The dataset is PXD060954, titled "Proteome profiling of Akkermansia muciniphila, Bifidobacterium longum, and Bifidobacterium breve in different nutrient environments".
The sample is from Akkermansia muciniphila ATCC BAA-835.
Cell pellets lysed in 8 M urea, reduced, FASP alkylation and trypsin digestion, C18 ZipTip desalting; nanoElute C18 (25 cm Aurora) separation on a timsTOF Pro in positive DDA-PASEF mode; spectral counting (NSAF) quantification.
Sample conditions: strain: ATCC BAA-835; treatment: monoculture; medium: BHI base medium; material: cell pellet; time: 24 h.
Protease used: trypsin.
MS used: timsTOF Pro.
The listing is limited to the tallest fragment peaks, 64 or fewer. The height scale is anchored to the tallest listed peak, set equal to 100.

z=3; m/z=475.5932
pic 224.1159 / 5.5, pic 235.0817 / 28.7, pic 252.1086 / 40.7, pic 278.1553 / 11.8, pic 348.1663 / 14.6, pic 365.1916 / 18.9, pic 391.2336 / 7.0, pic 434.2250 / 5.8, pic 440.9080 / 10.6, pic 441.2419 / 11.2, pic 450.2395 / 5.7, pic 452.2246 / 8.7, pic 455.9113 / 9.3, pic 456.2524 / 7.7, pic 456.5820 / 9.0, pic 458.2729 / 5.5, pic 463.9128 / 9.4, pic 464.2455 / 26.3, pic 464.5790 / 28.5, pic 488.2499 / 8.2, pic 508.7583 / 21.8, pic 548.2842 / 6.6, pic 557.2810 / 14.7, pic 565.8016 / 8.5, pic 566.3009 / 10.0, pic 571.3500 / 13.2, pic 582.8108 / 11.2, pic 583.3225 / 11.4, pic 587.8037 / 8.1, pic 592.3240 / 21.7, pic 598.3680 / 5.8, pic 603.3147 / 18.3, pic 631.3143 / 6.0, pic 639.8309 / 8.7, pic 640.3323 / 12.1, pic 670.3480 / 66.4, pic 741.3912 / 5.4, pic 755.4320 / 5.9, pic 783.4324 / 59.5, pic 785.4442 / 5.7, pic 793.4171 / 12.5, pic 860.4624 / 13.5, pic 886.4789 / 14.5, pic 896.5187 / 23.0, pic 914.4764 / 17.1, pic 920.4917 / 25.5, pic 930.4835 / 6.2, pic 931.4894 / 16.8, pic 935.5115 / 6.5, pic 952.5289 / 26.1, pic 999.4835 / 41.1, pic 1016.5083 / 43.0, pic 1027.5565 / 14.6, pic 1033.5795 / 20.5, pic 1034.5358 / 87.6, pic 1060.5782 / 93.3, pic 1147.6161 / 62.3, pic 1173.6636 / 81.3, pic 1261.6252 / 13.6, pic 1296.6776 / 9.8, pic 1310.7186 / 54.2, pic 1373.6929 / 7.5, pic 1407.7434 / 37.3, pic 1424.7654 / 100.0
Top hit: NHISLTRPDLMK (prob. 0.99)
PTMs: none
Elemental formula: C61H105N19O18S
Precursor error: -2.0 ppm
Share of listed intensity explained: 53%
Precursor neutral mass: 1423.758 Da
Annotation: 1424.7654 -> p | 1060.5782 -> y(9) | 1034.5358 -> b(9) | 1173.6636 -> y(10) | 1147.6161 -> b(10) | 1310.7186 -> y(11) | 252.1086 -> b(2) | 235.0817 -> b(2)-NH3 | 508.7583 -> b(9)-H2O 2+ | 365.1916 -> b(3) | 603.3147 -> y(5) | 348.1663 -> b(3)-NH3 | 1261.6252 -> b(11)-NH3 | 860.4624 -> y(7) | 640.3323 -> b(11) 2+ isotope | 278.1553 -> y(2) | 566.3009 -> b(10)-NH3 2+ isotope | 639.8309 -> b(11) 2+ | 452.2246 -> b(4) | 565.8016 -> b(10)-NH3 2+ | 488.2499 -> y(4)-H2O | 391.2336 -> y(3) | 548.2842 -> b(5)-NH3 | 631.3143 -> b(11)-NH3 2+ | 224.1159 -> a(2) | 458.2729 -> internal-SLTR